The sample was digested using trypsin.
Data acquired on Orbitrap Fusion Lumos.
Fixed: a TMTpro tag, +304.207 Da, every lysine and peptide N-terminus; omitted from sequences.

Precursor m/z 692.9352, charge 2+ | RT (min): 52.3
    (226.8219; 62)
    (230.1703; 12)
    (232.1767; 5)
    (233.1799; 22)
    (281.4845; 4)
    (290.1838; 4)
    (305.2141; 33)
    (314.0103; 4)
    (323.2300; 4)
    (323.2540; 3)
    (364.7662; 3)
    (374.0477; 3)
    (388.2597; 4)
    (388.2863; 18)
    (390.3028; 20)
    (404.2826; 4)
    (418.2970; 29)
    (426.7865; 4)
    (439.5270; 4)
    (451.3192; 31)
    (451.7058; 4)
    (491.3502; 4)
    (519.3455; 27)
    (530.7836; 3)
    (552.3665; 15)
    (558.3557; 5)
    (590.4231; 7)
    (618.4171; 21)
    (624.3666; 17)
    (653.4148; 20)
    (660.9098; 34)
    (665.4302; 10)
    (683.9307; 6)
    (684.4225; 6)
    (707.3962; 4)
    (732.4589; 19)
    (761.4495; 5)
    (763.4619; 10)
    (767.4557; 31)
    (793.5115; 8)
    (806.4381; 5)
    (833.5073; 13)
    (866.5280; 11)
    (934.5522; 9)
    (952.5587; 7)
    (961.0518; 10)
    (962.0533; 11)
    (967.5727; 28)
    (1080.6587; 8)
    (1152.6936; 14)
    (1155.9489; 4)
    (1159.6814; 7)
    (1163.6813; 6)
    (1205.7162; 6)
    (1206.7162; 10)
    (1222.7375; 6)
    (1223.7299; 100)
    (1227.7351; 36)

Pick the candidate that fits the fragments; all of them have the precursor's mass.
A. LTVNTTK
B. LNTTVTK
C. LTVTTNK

Option A. b and y ion matches: 12 for A, 6 for B and 8 for C.

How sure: secure, 99%
Fragment assignments:
305.2141	whole tag
767.4557	y4
451.3192	y1
418.2970	b1
967.5727	y6
519.3455	b2
618.4171	b3
653.4148	y3
390.3028	a1
732.4589	b4
552.3665	y2
833.5073	b5
866.5280	y5
934.5522	b6
590.4231	a3
683.9307	parent-H2O++
684.4225	parent-NH3++
491.3502	a2